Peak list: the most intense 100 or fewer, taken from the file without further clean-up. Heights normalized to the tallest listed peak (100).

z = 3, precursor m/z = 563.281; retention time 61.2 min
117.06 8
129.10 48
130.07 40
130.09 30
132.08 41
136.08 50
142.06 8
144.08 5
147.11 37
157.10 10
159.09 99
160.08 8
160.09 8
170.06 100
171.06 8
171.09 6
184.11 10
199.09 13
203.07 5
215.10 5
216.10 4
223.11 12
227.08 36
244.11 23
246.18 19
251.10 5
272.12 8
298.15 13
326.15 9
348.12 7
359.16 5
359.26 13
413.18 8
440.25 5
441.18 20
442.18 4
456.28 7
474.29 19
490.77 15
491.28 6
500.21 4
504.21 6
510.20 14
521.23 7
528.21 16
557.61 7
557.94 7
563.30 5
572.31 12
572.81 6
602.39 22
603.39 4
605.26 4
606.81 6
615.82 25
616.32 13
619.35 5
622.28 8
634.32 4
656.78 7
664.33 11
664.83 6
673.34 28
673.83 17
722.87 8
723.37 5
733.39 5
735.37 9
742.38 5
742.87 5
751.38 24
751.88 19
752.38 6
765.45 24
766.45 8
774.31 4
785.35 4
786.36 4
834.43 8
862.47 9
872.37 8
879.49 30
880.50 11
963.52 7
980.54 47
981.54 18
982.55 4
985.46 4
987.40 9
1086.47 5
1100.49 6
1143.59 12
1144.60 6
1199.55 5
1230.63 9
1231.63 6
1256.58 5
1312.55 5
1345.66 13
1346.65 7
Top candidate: WGVDSYTNYKDIVK (prob. 99%)
Mods: none | Intensity explained: 60% | Cleavages seen: 13 of 13 | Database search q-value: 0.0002 | Protein match: Peptidase, M16 family (PBR_1208, D8DZ96) | Protein positions: 899-912 | Species: Segatella baroniae | Order taken from the database: none
Annotation: 129.10 = y1-H2O, 130.09 = y1-NH3, 136.08 = imm Y, 147.11 = y1, 157.10 = int. GV, 159.09 = imm W, 160.09 = imm W isotope, 203.07 = int. DS, 215.10 = int. VD, 216.10 = int. TN, 223.11 = int. SY-CO, 244.11 = b2, 246.18 = y2, 251.10 = int. SY, 272.12 = int. GVD, 359.16 = int. GVDS, 359.26 = y3, 440.25 = y7^2+, 456.28 = y4-H2O, 474.29 = y4, 490.77 = y8^2+, 491.28 = y8^2+ isotope, 521.23 = int. NYKD, 557.61 = p-NH3^3+, 557.94 = p-NH3^3+ isotope, 572.31 = y9^2+, 572.81 = y9^2+ isotope, 602.39 = y5, 603.39 = y5 isotope, 606.81 = y10-H2O^2+, 615.82 = y10^2+, 616.32 = y10^2+ isotope, 656.78 = b11-NH3^2+, 664.33 = y11-H2O^2+, 664.83 = y11-H2O^2+ isotope, 722.87 = y12^2+, 723.37 = y12^2+ isotope, 742.38 = y13-H2O^2+, 742.87 = y13-H2O^2+ isotope, 751.38 = y13^2+, 751.88 = y13^2+ isotope, 752.38 = y13^2+ 2nd isotope, 765.45 = y6, 766.45 = y6 isotope, 862.47 = y7-NH3, 879.49 = y7, 880.50 = y7 isotope, 963.52 = y8-NH3, 980.54 = y8, 981.54 = y8 isotope, 982.55 = y8 2nd isotope, 1230.63 = y10, 1231.63 = y10 isotope, 1312.55 = b11-NH3, 1345.66 = y11, 1346.65 = y11 isotope

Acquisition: The specimen is from Segatella baroniae B14. Sample conditions: strain: B14; material: cells; medium: M2-B. Digested with trypsin. Recorded with HCD fragmentation (instrument: Q Exactive HF).